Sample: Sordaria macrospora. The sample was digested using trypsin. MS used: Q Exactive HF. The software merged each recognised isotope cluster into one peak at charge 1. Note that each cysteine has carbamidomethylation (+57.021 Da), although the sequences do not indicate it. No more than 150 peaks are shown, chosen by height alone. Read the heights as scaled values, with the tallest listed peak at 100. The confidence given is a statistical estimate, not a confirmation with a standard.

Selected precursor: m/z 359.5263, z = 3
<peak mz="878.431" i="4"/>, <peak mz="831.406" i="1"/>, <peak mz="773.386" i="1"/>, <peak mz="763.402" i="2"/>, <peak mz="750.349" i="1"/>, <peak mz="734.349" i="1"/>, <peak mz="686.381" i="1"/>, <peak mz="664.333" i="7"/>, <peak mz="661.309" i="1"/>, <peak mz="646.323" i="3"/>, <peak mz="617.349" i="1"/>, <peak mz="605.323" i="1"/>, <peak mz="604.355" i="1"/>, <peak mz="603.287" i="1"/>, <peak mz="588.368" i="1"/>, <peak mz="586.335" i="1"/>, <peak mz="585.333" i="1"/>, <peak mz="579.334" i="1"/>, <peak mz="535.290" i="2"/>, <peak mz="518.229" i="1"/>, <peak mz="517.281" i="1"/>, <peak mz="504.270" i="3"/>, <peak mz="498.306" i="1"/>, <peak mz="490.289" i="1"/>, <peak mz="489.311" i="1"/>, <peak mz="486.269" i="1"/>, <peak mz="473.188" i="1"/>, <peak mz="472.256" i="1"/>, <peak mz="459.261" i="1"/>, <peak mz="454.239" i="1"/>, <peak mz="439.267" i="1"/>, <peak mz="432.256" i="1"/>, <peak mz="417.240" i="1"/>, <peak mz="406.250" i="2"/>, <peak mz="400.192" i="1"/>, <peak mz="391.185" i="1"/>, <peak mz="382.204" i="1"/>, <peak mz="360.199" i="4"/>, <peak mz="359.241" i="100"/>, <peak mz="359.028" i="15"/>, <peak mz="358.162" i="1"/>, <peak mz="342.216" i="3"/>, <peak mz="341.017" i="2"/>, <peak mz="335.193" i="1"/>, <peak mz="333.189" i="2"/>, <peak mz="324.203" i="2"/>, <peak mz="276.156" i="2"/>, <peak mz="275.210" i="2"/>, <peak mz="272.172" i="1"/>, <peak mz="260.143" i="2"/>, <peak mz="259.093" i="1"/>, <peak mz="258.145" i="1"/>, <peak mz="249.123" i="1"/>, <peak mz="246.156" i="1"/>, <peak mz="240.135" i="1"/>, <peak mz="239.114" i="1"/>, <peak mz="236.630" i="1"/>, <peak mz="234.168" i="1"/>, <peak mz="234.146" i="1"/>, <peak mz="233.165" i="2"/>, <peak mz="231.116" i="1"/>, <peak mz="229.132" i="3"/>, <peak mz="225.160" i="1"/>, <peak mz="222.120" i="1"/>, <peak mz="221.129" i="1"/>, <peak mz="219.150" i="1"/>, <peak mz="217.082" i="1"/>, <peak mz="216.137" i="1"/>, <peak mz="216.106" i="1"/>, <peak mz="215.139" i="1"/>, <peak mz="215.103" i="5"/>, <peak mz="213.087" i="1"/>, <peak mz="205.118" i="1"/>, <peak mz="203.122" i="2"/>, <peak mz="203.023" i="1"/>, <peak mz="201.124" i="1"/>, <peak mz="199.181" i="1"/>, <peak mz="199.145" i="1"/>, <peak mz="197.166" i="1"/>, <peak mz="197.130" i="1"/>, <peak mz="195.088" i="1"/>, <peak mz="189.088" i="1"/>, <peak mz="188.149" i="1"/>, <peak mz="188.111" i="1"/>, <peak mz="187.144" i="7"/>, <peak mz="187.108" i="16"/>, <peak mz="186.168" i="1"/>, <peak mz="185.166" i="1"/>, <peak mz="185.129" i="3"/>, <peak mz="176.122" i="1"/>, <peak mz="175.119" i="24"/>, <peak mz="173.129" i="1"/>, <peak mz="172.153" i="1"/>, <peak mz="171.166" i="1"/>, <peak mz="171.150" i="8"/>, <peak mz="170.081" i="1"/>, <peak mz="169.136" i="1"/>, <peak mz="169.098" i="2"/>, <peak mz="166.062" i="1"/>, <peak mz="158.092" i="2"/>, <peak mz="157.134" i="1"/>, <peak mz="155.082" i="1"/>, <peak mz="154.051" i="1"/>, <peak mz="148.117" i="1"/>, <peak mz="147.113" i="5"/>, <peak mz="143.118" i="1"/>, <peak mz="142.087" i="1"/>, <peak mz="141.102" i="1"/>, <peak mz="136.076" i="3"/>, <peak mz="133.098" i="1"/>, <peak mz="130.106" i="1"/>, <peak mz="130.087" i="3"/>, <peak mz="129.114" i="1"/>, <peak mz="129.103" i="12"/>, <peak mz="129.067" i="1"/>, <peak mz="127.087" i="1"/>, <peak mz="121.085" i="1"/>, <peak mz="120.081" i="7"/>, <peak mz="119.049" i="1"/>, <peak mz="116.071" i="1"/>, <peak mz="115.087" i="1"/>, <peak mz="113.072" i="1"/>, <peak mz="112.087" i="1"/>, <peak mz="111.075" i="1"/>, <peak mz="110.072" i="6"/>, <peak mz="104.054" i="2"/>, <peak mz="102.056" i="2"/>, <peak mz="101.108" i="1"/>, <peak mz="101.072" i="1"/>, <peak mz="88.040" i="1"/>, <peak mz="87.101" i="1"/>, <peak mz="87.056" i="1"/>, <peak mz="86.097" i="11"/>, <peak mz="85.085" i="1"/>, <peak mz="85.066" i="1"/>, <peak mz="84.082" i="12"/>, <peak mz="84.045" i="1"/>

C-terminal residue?
Lysine, K.

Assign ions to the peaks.
84.045 imm E-H2O; 84.082 imm K-NH3; 85.085 imm K-NH3 M+1; 88.040 imm D; 101.108 imm K; 102.056 imm E; 104.054 imm M; 129.103 y1-H2O; 130.087 y1-NH3; 130.106 y1-H2O M+1; 147.113 y1; 148.117 y1 M+1; 171.150 a2; 172.153 a2 M+1; 199.145 b2; 275.210 y2; 358.162 internal-VEE; 382.204 y6²⁺; 406.250 y3; 473.188 internal-DVEE; 517.281 y4-H2O; 518.229 internal-EEMK; 535.290 y4; 646.323 y5-H2O; 664.333 y5; 763.402 y6; 878.431 y7

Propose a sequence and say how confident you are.
VVDVEEMKK
Assignment confidence: secure

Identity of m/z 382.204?
m/z 382.204, ion y6²⁺, the last 6 residues (VEEMKK), charge 2+.

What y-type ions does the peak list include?
y1, y2, y3, y4, y5, y6 and y7.